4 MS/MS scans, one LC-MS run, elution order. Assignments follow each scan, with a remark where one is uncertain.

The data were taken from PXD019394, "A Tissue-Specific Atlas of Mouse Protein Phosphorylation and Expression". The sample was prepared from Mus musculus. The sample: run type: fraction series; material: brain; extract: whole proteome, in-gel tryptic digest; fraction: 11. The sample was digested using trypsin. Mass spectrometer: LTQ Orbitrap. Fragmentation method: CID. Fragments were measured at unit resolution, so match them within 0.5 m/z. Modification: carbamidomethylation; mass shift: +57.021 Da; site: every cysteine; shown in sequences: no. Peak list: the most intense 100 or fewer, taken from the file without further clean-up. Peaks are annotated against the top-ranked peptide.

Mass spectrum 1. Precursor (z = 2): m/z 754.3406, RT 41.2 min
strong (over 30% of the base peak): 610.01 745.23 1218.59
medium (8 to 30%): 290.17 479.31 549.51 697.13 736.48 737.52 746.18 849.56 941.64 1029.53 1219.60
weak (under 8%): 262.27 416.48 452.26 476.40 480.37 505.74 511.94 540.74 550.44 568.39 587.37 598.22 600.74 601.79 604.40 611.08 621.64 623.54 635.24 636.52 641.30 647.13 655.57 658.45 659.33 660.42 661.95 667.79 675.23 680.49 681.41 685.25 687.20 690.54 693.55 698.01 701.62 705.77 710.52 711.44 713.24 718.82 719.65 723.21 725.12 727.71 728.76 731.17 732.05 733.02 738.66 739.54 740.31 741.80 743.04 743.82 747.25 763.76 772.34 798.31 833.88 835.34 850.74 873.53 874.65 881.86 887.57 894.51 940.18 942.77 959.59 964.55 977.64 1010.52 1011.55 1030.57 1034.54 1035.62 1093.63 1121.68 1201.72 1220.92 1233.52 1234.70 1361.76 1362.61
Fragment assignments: no ion series assigned
First choice: not identified
Precursor neutral mass: 1506.667 Da

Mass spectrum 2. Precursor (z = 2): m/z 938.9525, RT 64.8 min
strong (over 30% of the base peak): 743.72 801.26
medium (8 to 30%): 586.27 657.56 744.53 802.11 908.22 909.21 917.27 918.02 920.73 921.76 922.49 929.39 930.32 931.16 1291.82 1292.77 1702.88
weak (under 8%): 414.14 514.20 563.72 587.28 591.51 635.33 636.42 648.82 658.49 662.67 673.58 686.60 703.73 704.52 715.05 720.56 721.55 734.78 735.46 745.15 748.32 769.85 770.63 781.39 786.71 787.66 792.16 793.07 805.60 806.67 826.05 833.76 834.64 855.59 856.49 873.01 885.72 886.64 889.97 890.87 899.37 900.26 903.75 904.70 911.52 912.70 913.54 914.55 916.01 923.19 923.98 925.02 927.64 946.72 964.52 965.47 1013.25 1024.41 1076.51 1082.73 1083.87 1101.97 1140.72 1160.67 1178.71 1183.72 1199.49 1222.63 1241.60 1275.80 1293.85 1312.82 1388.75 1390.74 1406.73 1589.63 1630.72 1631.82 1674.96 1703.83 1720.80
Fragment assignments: 673.58 y6; 801.26 y7; 964.52 y8; 1178.71 y10; 1291.82 y11; 1406.73 y12; 586.27 b5; 913.54 b8; 1076.51 b9; 1702.88 b15; 930.32 precursor-H2O(2+); 587.28 b5 M+1; 802.11 y7 M+1; 914.55 b8 M+1; 965.47 y8 M+1; 1292.77 y11 M+1; 1703.83 b15 M+1
First choice: FEDGDLTLYQSNAILR with a sodium ion in place of a proton (+21.982 Da) (unlocalised)
Confidence in the match: 90%
Alternative assignments: n/a
Precursor neutral mass: 1875.890 Da

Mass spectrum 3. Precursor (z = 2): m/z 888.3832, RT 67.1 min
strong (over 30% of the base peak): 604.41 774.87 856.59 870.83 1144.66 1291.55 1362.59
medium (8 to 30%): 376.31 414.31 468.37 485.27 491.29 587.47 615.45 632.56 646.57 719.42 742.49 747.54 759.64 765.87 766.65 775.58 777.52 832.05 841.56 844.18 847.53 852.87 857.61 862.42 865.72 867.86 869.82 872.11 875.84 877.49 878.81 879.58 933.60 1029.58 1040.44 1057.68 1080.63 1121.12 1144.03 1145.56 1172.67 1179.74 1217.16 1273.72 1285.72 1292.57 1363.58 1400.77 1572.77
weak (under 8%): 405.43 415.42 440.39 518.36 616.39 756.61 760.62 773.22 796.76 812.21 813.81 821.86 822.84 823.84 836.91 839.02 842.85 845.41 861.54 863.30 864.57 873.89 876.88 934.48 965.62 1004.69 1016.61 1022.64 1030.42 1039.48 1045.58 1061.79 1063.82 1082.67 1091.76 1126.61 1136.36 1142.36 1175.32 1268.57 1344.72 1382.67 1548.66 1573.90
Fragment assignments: 376.31 y4; 491.29 y5; 604.41 y6; 719.42 y7; 1029.58 y9; 1144.66 y10; 1291.55 y11; 646.57 y11(2+); 1362.59 y12; 1548.66 y13; 774.87 y13(2+); 832.05 y14(2+); 414.31 b3; 485.27 b4; 632.56 b5; 747.54 b6; 1057.68 b8; 1172.67 b9; 1285.72 b10; 1400.77 b11; 1572.77 b13; 587.47 y6-NH3; 864.57 y8-H2O; 1126.61 y10-H2O; 1273.72 y11-H2O; 1344.72 y12-H2O; 468.37 b4-NH3; 615.45 b5-NH3; 877.49 b7-NH3; 1039.48 b8-H2O; 1040.44 b8-NH3; 1268.57 b10-NH3; 1382.67 b11-H2O; 879.58 precursor-H2O(2+); 415.42 b3 M+1; 616.39 b5-NH3 M+1; 1030.42 y9 M+1; 1145.56 y10 M+1; 1292.57 y11 M+1; 1363.58 y12 M+1; 1573.90 b13 M+1
First choice: LNWAFN[+0.9840]M[+15.9949]YDLDGDGK
Confidence in the match: 99%
Alternative assignments: n/a
Mods: deamidation on N6 and oxidation on M7
Chemical formula: C79H110N18O27S
From protein: Visinin-like protein 1 (Vsnl1, P62761)
Protein positions: 101-115
Precursor neutral mass: 1774.752 Da

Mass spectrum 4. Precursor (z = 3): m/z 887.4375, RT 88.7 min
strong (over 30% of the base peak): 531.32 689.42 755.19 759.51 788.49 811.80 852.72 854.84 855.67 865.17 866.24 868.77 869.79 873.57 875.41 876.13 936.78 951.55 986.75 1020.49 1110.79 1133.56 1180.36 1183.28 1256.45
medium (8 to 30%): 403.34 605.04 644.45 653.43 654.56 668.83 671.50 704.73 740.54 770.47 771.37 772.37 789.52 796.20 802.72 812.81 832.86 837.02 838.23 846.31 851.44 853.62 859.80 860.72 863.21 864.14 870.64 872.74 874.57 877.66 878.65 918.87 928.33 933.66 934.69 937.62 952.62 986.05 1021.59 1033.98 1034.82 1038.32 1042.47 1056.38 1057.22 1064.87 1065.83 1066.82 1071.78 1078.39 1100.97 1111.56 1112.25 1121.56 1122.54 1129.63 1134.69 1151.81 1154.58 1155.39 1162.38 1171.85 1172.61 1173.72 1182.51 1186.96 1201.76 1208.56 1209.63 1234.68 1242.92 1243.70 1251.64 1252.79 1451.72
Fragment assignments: 403.34 y3; 531.32 y4; 644.45 y5; 759.51 y6; 873.57 y7; 1020.49 y8; 1121.56 y9; 1208.56 y10; 605.04 y10(2+); 704.73 y12(2+); 755.19 y13(2+); 811.80 y14(2+); 854.84 y15(2+); 936.78 y16(2+); 986.05 y17(2+); 1078.39 y19(2+); 1180.36 y21(2+); 689.42 b7; 788.49 b8; 951.55 b9; 1252.79 b12; 1451.72 b14; 1151.81 y20(2+) or b11; 789.52 b8 M+1; 874.57 y7 M+1; 952.62 b9 M+1; 1122.54 y9 M+1; 1209.63 y10 M+1
First choice: N[+0.9840]GQGFALVYSITAQSTFNDLQDLR via the M+1 peak
Confidence in the match: 90%
Alternative assignments: n/a
Mods: deamidation on N1
Chemical formula: C117H179N31O40
Precursor neutral mass: 2659.291 Da (M+1 peak)